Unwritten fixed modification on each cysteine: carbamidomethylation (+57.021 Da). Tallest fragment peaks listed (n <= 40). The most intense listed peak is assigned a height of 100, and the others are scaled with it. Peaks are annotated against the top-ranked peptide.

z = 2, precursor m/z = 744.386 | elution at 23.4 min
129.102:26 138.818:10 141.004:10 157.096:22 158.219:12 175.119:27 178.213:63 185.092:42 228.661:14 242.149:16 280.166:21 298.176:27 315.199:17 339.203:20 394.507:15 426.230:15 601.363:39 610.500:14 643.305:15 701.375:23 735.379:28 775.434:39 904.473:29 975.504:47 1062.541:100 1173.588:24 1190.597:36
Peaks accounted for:
y6	601.363
y8 +SS	775.434
y9 +E	904.473
y10 +A	975.504
y11 +S	1062.541
y12 +Q	1190.597
b2 +SP	185.092
b3 +L	298.176
b4 +Q	426.230
y1-H2O	129.102
y3-NH3	315.199
y12-NH3	1173.588
b3-H2O	280.166
a2	157.096
parent-H2O++	735.379
internal LQ	242.149
internal PLQ	339.203
Match: SPLQSAESSPTAGKK
Assignment confidence: very high, 99%
Formula: C62H106N18O24
Calculated mass: 1486.7627 Da
Backbone bonds with an ion: 7 of 14
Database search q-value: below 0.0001
Species: Homo sapiens

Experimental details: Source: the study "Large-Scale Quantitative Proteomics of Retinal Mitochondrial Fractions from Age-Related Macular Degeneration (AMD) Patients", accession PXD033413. The sample was sourced from Homo sapiens. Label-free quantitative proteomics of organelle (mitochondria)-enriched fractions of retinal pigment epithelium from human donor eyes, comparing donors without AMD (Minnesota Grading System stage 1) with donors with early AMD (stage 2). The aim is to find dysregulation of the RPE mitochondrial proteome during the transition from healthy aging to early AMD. Recorded for this sample: material: retinal pigment epithelium, organelle-enriched fraction; clinical group: early AMD (Minnesota Grading System stage 2). The proteins had been digested by trypsin. Instrument for these spectra: Orbitrap Fusion Lumos.